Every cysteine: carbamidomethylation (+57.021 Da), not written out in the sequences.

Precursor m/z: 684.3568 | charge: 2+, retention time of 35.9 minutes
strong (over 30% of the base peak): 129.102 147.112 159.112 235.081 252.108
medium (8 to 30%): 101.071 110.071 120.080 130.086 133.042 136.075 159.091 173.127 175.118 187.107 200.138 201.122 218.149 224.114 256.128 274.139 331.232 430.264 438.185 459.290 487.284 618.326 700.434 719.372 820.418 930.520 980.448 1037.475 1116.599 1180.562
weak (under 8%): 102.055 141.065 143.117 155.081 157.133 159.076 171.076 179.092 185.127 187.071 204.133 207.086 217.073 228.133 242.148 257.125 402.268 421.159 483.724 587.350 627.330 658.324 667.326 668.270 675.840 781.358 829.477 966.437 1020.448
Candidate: NHWTELQGALAK
Match confidence: 99%
Could also be: -
Mods: none; Precursor error: -0.2 ppm; Bond coverage: 11 of 11; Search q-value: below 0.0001; Observed mass: 1366.699 Da
What each peak is: 101.071 Imm-Q | 102.055 Imm-E | 110.071 Imm-H | 129.102 y1-H2O | 130.086 y1-NH3 | 147.112 y1 | 157.133 int. AL-CO | 159.091 Imm-W | 185.127 int. AL | 200.138 y2-H2O | 201.122 y2-NH3 | 218.149 y2 | 224.114 a2 | 235.081 b2-NH3 | 242.148 int. LQ | 252.108 b2 | 257.125 int. QGA | 331.232 y3 | 402.268 y4 | 421.159 b3-NH3 | 438.185 b3 | 459.290 y5 | 483.724 b8 2+ | 587.350 y6 | 618.326 y11-H2O 2+ | 627.330 y11 2+ | 668.270 b5 | 675.840 p-NH3 2+ | 700.434 y7 | 781.358 b6 | 829.477 y8 | 930.520 y9 | 966.437 b8 | 1020.448 b9-NH3 | 1037.475 b9 | 1116.599 y10

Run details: The sample was taken from Phaeodactylum tricornutum. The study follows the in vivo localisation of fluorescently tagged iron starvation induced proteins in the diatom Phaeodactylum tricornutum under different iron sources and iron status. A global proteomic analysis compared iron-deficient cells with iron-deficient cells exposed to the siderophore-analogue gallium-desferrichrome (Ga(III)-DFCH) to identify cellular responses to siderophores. Conditions of this sample: material: cells. The proteins underwent trypsin digestion. Data acquired on Q Exactive Plus.